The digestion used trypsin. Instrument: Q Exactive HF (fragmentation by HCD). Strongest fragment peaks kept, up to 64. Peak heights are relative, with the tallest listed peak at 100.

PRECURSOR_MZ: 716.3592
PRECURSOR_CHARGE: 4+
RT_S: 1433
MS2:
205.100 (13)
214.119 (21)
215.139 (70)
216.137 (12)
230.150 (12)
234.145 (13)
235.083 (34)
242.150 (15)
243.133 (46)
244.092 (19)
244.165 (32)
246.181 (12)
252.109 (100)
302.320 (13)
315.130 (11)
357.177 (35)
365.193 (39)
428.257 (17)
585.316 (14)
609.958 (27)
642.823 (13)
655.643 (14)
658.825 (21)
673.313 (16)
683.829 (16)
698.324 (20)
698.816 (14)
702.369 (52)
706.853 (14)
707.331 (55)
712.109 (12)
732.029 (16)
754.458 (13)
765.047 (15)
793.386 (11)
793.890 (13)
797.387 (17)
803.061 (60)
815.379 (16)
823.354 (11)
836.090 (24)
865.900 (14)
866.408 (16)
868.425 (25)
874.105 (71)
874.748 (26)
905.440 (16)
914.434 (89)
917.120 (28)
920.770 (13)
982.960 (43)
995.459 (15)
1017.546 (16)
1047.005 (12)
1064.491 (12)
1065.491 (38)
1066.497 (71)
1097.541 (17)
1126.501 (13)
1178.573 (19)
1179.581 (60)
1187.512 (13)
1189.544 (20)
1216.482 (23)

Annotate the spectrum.
  214.119 internal NV
  215.139 a2
  230.150 internal TK
  243.133 b2
  244.092 internal EN
  357.177 b3
  585.316 y9++
  609.958 y15+++
  642.823 y10++
  655.643 y16+++
  702.369 y5
  712.109 parent-NH3++++
  732.029 y18+++
  765.047 y19+++
  803.061 y20+++
  815.379 y13++
  836.090 y21+++
  865.900 y14++
  866.408 y14++ 13C
  874.105 y22+++
  905.440 y15-H2O++
  914.434 y15++
  917.120 y23+++
  982.960 y16++
  1017.546 b9-H2O
  1047.005 y17++
  1097.541 y18++

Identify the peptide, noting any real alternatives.
LENVNVTKHPTESEDRPVDHYNLR
Reliability: near certain, 99%

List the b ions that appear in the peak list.
b2 and b3.

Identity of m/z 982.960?
The m/z 982.960 peak is y16++, meaning the last 16 residues (HPTESEDRPVDHYNLR), charge 2+.

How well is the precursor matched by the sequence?
By calculation the m/z is 716.3587, which means an error of +0.7 ppm.